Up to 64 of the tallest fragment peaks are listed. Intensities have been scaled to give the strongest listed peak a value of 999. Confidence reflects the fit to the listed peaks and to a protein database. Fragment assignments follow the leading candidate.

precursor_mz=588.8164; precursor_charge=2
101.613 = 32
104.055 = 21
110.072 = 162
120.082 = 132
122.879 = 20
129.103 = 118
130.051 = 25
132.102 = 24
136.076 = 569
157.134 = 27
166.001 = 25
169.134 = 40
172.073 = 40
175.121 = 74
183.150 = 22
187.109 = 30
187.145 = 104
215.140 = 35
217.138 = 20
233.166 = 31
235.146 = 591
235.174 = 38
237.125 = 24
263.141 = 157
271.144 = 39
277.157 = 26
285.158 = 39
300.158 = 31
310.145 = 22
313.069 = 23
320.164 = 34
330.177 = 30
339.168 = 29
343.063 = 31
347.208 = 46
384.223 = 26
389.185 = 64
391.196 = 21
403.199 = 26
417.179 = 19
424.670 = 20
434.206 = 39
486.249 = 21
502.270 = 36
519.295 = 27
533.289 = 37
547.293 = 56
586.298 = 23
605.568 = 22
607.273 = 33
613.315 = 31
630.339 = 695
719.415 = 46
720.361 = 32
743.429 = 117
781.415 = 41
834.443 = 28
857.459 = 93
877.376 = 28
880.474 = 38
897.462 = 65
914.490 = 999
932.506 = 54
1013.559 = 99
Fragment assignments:
ion	m/z
y1	175.121
y3	347.208
y4	533.289
y5	630.339
y6	743.429
y7	857.459
y8	914.490
y9	1013.559
b2	263.141
b3	320.164
b4	434.206
b5	547.293
y3-NH3	330.177
y5-NH3	613.315
y8-NH3	897.462
b4-NH3	417.179
a2	235.146
a5	519.295
internal GN	172.073
internal VGN	271.144
internal GNL	285.158
Imm-Y	136.076
What it could be: {"YVGNLPWATR": "99%"}
Mods: none; Chemical formula: C55H81N15O14; Backbone bonds with an ion: 8 of 9; From protein: RNA recognition motif. (A.k.a. RRM, RBD, or RNP domain) (SAMN02745219_01467, A0A1M6FHD8); Residues: 38-47; Precursor neutral mass: 1175.618 Da; Termini: one end was not made by the enzyme

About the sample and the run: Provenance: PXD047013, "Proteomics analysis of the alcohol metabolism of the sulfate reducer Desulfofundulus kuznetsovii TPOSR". The sample under study is from Desulfofundulus sp. TPOSR. enzyme=trypsin. Fragment spectra were generated by HCD and measured on Orbitrap Exploris 480.